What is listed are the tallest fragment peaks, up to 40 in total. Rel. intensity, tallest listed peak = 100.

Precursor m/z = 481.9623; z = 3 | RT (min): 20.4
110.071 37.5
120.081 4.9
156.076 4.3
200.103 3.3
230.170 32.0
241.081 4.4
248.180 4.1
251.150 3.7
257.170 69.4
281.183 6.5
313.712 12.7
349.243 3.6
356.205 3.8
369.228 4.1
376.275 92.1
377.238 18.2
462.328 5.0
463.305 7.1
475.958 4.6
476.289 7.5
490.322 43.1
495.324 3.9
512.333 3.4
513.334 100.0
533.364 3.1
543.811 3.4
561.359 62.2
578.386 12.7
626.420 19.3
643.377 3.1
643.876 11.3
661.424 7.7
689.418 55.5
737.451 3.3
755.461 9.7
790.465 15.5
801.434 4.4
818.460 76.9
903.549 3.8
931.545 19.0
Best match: (tmt)-FIAQELHK(tmt) (0.99)
Formula: C62[13C]8H112N14[15N]2O16
Precursor error: -0.0 ppm
Share of listed intensity explained: 92%
Backbone bonds with an ion: 7 of 7
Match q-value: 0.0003
Source protein: AB hydrolase-1 domain-containing protein (CTHT_0018080, G0S2Q4)
Protein positions: 279-286
Species: Chaetomium thermophilum
Measured neutral mass: 1442.865 Da
Order not fixed by the main ion series: none
Matched peaks: immonium H at 110.071 | immonium F at 120.081 | internal AQ at 200.103 | cleaved tag at 230.170 | internal LH at 251.150 | y(2)++ at 257.170 | y(3)++ at 313.712 | a(1) at 349.243 | y(4)-H2O++ at 369.228 | y(1) at 376.275 | b(1) at 377.238 | a(2) at 462.328 | precursor-H2O+++ at 475.958 | precursor-NH3+++ at 476.289 | b(2) at 490.322 | y(2)-H2O at 495.324 | y(2) at 513.334 | a(3) at 533.364 | b(3) at 561.359 | y(3) at 626.420 | a(4) at 661.424 | b(4) at 689.418 | y(4)-H2O at 737.451 | y(4) at 755.461 | a(5) at 790.465 | b(5)-NH3 at 801.434 | b(5) at 818.460 | a(6) at 903.549 | b(6) at 931.545

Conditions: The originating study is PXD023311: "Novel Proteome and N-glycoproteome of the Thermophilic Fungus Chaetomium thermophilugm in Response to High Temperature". Material from Thermochaetoides thermophila was analysed. The sample: strain: CGMCC 3.17990; material: mycelium; medium: CCM medium; time: 3 days growth; temperature: 30, 50 and 55 °C mixed in one TMT set; fraction: 13. Digestion of the proteins employed trypsin. Fragmentation: HCD; instrument: Q Exactive Plus.